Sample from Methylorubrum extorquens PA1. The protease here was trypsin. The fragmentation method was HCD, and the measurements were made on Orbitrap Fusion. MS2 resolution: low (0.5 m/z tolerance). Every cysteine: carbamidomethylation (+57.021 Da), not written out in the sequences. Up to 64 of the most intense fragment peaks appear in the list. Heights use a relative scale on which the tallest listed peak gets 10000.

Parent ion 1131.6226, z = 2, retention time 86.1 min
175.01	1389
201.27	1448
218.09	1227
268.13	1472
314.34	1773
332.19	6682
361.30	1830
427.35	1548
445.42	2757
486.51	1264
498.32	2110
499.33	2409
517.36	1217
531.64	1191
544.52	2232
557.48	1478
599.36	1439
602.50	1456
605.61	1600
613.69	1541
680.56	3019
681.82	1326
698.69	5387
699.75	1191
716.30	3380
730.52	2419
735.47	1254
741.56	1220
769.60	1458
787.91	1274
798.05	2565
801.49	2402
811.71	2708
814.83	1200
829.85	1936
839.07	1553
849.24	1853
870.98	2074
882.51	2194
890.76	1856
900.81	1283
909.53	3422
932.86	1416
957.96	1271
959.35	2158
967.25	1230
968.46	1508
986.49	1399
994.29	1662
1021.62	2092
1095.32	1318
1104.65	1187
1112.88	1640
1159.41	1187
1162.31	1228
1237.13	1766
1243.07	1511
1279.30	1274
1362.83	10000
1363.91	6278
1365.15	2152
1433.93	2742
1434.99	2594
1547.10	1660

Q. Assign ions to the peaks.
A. 1362.83 y(13), 332.19 b(3), 1363.91 y(13) isotope, 698.69 b(7)-H2O, 909.53 y(18)^2+, 716.30 b(7), 445.42 b(4), 1433.93 y(14), 811.71 b(8)-H2O, 1434.99 y(14) isotope, 730.52 y(7), 801.49 a(8), 544.52 b(5), 882.51 b(9)-H2O, 829.85 b(8), 314.34 b(3)-H2O or y(3)-NH3, 1547.10 y(15), 427.35 b(4)-H2O, 602.50 y(6), 201.27 b(2), 900.81 b(9) or y(18)-H2O^2+, 218.09 y(2), 531.64 y(5), 699.75 b(7)-H2O isotope

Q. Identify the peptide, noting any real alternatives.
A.
1) SLMLVTALAPSIGYDKAAEIAK, 99%

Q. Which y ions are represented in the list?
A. y2, y5, y6, y7, y13, y14, y15 and y18.

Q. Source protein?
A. Fumarate hydratase class II (fumC, A0AAX3W8Y6), residues 412 to 433.

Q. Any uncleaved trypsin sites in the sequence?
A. Missed sites: 1, after K16.

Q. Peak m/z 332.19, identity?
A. Peak at m/z 332.19, assigned b(3): the first 3 residues (SLM), charge 1+.